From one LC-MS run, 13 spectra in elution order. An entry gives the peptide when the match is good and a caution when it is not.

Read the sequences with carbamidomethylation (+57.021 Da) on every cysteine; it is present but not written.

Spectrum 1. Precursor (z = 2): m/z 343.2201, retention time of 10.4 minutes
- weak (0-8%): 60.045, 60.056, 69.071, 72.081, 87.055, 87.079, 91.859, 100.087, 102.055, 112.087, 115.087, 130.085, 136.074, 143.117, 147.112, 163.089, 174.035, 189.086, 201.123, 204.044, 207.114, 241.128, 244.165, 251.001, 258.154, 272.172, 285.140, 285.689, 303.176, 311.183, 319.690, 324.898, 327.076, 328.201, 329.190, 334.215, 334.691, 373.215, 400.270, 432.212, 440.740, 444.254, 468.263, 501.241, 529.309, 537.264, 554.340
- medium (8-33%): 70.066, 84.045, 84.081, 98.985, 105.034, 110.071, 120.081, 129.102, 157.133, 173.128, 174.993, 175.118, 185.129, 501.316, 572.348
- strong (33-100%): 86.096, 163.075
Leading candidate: unidentified

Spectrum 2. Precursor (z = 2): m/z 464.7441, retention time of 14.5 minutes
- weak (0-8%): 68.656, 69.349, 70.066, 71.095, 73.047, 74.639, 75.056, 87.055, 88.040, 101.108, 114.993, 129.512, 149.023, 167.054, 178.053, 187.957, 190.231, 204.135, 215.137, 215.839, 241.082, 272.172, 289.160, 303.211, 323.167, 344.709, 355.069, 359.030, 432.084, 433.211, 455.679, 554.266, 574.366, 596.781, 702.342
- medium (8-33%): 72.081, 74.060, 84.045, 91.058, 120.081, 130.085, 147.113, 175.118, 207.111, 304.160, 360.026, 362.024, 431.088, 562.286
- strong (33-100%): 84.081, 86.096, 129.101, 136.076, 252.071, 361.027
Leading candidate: not identified

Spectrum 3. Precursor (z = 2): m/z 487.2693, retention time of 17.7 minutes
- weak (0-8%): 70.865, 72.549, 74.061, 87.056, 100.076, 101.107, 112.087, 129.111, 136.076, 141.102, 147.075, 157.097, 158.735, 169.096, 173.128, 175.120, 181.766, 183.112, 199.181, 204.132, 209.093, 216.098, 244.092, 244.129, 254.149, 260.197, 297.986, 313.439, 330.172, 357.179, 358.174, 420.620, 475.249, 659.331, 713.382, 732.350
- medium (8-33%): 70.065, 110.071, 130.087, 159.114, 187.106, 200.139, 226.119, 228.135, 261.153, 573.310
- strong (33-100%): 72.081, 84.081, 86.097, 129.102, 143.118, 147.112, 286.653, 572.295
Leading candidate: not identified

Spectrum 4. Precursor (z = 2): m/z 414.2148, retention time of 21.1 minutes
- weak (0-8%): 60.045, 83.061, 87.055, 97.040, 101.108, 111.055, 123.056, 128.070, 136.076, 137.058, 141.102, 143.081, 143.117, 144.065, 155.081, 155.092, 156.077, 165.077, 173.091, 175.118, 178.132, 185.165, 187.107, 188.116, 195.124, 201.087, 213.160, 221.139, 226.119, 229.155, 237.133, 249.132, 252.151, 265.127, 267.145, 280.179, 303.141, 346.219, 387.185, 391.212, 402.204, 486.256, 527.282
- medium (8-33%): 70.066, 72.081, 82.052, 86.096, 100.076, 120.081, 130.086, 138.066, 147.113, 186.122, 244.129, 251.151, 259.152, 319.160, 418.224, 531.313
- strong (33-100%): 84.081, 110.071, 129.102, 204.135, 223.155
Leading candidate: VVFYDGK (toss-up, 45%)
Peak labels: 72.081 [imm V] | 84.081 [imm K-17] | 101.108 [imm K] | 120.081 [imm F] | 129.102 [y1-18] | 130.086 [y1-17] | 136.076 [imm Y] | 147.113 [y1] | 186.122 [y2-18] | 187.107 [y2-17] | 204.135 [y2] | 319.160 [y3] | 346.219 [b3]

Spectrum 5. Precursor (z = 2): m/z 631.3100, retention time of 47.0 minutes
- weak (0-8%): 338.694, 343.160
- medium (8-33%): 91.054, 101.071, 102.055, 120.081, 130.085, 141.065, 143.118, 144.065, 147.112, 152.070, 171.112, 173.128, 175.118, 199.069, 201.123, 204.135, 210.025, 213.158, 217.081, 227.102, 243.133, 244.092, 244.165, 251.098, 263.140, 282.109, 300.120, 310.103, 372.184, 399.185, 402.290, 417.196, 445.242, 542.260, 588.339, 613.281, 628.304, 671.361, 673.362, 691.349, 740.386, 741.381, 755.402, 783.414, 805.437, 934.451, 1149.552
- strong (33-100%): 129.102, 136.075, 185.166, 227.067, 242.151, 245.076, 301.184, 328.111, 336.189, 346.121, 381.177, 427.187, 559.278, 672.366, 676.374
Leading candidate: unknown

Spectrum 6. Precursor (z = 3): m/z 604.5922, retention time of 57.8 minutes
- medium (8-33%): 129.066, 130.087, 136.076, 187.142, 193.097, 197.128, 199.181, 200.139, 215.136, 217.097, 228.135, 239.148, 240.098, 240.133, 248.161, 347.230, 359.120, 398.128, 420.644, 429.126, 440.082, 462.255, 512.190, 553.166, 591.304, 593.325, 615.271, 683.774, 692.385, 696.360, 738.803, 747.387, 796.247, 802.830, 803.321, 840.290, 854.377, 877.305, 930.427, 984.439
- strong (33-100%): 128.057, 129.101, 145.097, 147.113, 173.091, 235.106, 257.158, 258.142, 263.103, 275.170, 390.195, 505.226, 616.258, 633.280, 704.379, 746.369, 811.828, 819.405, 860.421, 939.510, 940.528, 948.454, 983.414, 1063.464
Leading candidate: not identified

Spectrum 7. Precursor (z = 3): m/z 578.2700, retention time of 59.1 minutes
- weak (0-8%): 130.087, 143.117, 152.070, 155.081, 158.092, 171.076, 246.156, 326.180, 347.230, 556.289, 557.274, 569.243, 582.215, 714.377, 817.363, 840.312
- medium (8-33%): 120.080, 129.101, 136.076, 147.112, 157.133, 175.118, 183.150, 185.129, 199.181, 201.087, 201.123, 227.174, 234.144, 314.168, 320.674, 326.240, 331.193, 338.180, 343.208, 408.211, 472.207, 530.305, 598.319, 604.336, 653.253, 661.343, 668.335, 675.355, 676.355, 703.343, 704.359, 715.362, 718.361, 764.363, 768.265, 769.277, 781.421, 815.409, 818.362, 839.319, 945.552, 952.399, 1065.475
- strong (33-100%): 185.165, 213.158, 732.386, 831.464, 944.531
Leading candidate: not identified

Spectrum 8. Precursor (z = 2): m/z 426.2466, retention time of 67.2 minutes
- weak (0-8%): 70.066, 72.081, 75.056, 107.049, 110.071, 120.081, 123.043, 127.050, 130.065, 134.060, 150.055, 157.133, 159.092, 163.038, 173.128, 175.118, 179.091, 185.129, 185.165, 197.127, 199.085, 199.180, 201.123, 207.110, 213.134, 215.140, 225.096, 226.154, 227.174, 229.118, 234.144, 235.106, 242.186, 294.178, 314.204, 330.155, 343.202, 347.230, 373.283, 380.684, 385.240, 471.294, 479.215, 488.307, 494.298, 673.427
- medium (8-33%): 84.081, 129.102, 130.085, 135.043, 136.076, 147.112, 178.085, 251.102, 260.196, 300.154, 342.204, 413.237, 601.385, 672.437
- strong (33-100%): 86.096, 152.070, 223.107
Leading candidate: no peptide assigned

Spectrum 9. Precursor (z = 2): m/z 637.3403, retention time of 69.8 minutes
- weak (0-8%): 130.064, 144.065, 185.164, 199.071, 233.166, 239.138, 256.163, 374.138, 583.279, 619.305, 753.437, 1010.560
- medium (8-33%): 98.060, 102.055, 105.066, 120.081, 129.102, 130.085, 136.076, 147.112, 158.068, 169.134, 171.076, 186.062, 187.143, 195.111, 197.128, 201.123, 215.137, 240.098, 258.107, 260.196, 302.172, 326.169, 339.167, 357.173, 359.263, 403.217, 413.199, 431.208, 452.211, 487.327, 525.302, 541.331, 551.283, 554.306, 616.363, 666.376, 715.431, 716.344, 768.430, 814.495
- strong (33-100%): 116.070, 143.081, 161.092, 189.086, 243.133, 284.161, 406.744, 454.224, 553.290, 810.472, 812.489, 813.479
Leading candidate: no confident match

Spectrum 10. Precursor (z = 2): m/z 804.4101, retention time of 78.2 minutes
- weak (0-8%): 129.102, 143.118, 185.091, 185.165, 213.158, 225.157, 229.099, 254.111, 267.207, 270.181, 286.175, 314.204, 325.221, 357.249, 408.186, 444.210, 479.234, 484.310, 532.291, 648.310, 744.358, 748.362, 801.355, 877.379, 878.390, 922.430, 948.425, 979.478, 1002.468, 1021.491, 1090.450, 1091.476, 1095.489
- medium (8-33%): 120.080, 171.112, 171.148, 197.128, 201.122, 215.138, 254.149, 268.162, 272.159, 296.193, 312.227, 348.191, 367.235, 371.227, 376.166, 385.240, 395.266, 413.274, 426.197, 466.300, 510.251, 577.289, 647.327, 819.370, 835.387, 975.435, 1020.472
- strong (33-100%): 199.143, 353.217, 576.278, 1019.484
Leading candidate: no peptide assigned

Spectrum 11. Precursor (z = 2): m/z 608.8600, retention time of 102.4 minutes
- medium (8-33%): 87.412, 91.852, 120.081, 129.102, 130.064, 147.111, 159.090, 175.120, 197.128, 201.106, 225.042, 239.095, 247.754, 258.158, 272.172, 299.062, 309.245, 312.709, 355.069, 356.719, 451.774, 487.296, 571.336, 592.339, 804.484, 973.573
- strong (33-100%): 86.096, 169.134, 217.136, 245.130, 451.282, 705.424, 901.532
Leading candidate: IMAPVLGQLFK (very likely, 95%)
Precursor error: +0.4 ppm | Cleavages seen: 6 of 10 | Taxon: Saccharomyces cerevisiae
Peak labels: 86.096 [imm L/I] | 120.081 [imm F] | 129.102 [y1-18] | 147.111 [y1] | 169.134 [internal-PV-28] | 197.128 [internal-PV] | 217.136 [a2] | 245.130 [b2] | 451.282 [y8^2+] | 592.339 [y5] | 705.424 [y6] | 804.484 [y7] | 901.532 [y8]

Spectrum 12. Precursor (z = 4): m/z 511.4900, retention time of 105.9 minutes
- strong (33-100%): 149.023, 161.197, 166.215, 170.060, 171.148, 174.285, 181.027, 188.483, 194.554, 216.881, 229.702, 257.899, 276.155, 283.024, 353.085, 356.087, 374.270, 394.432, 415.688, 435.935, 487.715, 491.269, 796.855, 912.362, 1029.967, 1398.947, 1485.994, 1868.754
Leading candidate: no confident match

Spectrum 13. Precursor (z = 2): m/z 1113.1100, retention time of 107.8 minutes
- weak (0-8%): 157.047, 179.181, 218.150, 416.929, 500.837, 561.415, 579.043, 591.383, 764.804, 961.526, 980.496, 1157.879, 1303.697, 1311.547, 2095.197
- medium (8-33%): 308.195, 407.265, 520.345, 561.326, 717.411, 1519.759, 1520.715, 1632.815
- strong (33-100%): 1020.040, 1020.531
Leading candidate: not identified

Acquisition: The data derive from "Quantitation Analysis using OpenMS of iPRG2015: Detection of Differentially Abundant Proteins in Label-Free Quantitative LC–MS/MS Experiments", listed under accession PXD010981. The sample under study is from Saccharomyces cerevisiae. Recorded for this sample: strain: S288c (ATCC 204508); material: tryptic digest of whole cells with spiked-in protein digests; spike-in mixture: sample 1. Protease: trypsin. MS2 spectra: HCD, acquired on Q Exactive.